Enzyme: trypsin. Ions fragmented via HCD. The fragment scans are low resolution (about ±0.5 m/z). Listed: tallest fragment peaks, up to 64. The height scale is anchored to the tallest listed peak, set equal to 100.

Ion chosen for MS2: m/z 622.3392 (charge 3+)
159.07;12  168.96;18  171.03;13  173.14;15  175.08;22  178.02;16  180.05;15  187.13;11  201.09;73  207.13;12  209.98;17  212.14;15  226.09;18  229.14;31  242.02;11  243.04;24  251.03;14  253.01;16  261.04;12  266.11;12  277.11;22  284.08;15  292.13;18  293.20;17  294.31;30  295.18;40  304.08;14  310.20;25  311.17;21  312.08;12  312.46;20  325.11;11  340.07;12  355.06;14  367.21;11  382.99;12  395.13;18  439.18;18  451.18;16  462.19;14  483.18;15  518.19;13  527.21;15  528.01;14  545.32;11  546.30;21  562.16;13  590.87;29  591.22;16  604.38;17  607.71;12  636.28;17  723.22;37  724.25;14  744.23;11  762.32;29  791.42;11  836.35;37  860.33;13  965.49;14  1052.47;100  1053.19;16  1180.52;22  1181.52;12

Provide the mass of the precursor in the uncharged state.
First m/z − 1.00728, then × 3: 1863.996 Da.

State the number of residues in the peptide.
Peptide length = 16 residues.

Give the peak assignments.
mz,ion
175.08,y1 +R
304.08,y2 +E
451.18,y3 +F
226.09,y3^2+
636.28,y5 +GK
723.22,y6 +S
836.35,y7 +L
965.49,y8 +E
483.18,y8^2+
1052.47,y9 +S
527.21,y9^2+
1180.52,y10 +K
590.87,y10^2+
762.32,y13^2+ +ETL
229.14,b2 +DL
201.09,a2
724.25,y6 13C
1181.52,y10 13C

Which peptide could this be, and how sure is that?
{"DLIETLKSELSGKFER": 0.99}

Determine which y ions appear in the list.
y1, y2, y3, y5, y6, y7, y8, y9, y10 and y13.

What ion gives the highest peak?
m/z 1052.47 = y9; the last 9 residues (SELSGKFER), charge 1+.

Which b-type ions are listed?
b2.